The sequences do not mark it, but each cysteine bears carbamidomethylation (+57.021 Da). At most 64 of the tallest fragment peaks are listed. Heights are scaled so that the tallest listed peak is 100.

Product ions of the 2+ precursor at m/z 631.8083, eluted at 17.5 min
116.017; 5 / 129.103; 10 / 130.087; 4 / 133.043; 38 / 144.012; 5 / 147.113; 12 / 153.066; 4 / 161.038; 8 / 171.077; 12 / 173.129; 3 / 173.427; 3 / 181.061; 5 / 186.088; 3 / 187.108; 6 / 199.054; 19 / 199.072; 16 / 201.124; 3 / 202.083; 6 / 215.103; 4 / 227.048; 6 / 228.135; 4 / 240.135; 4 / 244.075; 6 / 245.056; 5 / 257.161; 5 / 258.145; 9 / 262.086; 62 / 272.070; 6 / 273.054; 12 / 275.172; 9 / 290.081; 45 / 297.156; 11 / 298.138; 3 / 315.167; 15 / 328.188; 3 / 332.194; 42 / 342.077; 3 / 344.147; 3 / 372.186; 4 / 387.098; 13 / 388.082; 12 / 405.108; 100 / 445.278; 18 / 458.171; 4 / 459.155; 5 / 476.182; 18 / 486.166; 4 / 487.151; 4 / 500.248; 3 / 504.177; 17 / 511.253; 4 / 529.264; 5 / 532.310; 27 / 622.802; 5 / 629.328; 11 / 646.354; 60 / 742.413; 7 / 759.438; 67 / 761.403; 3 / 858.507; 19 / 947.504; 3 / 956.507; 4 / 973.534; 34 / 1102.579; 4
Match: CEDVINSLGQK (prob. 99%)
Mods: only the fixed ones; Elemental formula: C51H87N15O20S; Calculated monoisotopic mass: 1261.5973 Da; Error: +3.8 ppm; Share of listed intensity explained: 81%; Backbone bonds with an ion: 10 of 10; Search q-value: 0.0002; Measured neutral mass: 1261.602 Da
Assigned peaks:
116.017; 5 ? / 129.103; 10 y1-18 / 130.087; 4 y1-17 / 133.043; 38 a1 / 144.012; 5 ? / 147.113; 12 y1 / 153.066; 4 ? / 161.038; 8 ? / 171.077; 12 ? / 173.129; 3 internal SL-28 / 173.427; 3 ? / 181.061; 5 ? / 186.088; 3 internal GQ / 187.108; 6 internal DV-28 / 199.054; 19 ? / 199.072; 16 ? / 201.124; 3 internal SL / 202.083; 6 internal NS / 215.103; 4 internal DV / 227.048; 6 ? / 228.135; 4 internal IN / 240.135; 4 ? / 244.075; 6 ? / 245.056; 5 ? / 257.161; 5 y2-18 / 258.145; 9 y2-17 / 262.086; 62 a2 / 272.070; 6 b2-18 / 273.054; 12 ? / 275.172; 9 y2 / 290.081; 45 b2 / 297.156; 11 ? / 298.138; 3 ? / 315.167; 15 y3-17 / 328.188; 3 internal DVI / 332.194; 42 y3 / 342.077; 3 ? / 344.147; 3 internal EDV / 372.186; 4 internal NSLG / 387.098; 13 b3-18 / 388.082; 12 ? / 405.108; 100 b3 / 445.278; 18 y4 / 458.171; 4 ? / 459.155; 5 ? / 476.182; 18 a4 / 486.166; 4 b4-18 / 487.151; 4 ? / 500.248; 3 ? / 504.177; 17 b4 / 511.253; 4 ? / 529.264; 5 ? / 532.310; 27 y5 / 622.802; 5 precursor-18^2 / 629.328; 11 y6-17 / 646.354; 60 y6 / 742.413; 7 y7-17 / 759.438; 67 y7 / 761.403; 3 ? / 858.507; 19 y8 / 947.504; 3 ? / 956.507; 4 y9-17 / 973.534; 34 y9 / 1102.579; 4 y10

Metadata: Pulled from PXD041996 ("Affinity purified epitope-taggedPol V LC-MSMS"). The sample was obtained from Arabidopsis thaliana. RNA polymerase V was affinity purified from an Arabidopsis thaliana T87 cell line stably expressing FLAG-tagged NRPE1 and analysed by LC-MS/MS to confirm its subunit composition, supporting a cryo-EM structure of the Pol V elongation complex bound to KTF1. A single run was acquired. Experimental condition: strain: T87 cell line; material: cultured cells; genotype: stably expressing 3xFLAG-10xHis-NRPE1 and GFP; extract: anti-FLAG affinity purified Pol V complex; medium: JPL3 medium. Protein cleavage by trypsin. The mass spectrometer used was Q Exactive, with HCD as the fragmentation method.